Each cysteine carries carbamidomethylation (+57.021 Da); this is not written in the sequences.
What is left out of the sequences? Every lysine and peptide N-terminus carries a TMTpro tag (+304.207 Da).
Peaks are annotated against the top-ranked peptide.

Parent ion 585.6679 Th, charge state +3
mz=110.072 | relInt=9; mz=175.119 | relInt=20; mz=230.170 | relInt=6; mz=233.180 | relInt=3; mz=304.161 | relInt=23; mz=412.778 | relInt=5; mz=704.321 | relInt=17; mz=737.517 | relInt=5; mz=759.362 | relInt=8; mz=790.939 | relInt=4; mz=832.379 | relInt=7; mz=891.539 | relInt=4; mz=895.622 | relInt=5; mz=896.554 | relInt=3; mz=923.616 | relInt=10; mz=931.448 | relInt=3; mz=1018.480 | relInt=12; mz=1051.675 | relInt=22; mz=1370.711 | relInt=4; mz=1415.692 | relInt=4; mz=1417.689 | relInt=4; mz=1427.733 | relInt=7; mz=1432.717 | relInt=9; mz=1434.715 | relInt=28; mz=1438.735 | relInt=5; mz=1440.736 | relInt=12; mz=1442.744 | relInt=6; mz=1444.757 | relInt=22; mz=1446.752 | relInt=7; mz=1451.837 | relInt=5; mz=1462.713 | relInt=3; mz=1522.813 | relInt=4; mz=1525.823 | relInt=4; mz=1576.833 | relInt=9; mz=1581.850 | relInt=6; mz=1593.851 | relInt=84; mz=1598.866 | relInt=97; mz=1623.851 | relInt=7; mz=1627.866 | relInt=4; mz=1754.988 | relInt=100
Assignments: y1 (175.119), y2 (304.161), y6 (704.321), y7 (832.379), y8 (931.448), y9 (1018.480), b1 (737.517), b2 2+ (412.778), b3 (923.616), b4 (1051.675), b8 (1451.837), b9 2+ (790.939), a3 (895.622), precursor (1754.988)
Possible identities:
* KSVQPSSEER, very strong, 99%
Mods: only the fixed ones; Formula: C62[13C]14H129N17[15N]4O25; Mass error: -0.0 ppm; Explained intensity: 40%; Bonds covered: 6 of 9; From protein: Septin-9 isoform X1 (SEPT9, A0A9F2NQN2); Location: 323-332; Residues the ladder does not order: P5-E8

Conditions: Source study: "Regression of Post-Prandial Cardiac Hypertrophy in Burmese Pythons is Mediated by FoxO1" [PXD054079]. The sample was sourced from Python bivittatus. Sample conditions: material: heart ventricle tissue; mixed: pooled feeding timepoints (TMT multiplex). The peptides result from digestion with trypsin. Instrument used: Q Exactive HF-X. Note that fragments of known charge are reported as if singly charged.